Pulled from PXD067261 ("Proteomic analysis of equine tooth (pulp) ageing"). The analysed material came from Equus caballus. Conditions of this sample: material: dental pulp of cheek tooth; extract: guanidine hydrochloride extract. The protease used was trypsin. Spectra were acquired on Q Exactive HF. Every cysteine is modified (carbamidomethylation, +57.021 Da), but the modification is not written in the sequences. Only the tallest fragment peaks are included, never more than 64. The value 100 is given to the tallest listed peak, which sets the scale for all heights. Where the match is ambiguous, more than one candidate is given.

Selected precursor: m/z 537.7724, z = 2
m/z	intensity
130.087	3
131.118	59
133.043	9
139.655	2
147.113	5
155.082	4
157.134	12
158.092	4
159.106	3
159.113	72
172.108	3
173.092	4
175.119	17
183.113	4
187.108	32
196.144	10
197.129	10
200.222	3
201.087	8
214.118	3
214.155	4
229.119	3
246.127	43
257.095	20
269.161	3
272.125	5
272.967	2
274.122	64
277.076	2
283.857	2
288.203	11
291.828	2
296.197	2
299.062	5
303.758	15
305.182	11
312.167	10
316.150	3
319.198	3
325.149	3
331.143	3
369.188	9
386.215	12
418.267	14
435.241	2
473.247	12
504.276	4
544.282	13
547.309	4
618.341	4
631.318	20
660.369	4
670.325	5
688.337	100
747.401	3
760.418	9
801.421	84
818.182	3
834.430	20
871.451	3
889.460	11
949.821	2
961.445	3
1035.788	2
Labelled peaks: 175.119: y1 +R, 386.215: y4 +GPG, 473.247: y5 +S, 544.282: y6 +A, 631.318: y7 +S, 688.337: y8 +G, 801.421: y9 +I, 961.445: y10 +C, 274.122: b2 +LC, 158.092: y1-NH3, 312.167: y3-NH3, 369.188: y4-NH3, 670.325: y8-H2O, 246.127: a2, 155.082: int. GP, 331.143: int. CIG, 133.043: imm(C(cam))
Proposed peptide: LCIGSASGPGR - 99%
Mods: only the fixed ones | Elemental formula: C43H75N15O15S | Precursor mass error: +1.4 ppm | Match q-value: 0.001 | Measured neutral mass: 1073.530 Da | Cleavage: one end was not made by the enzyme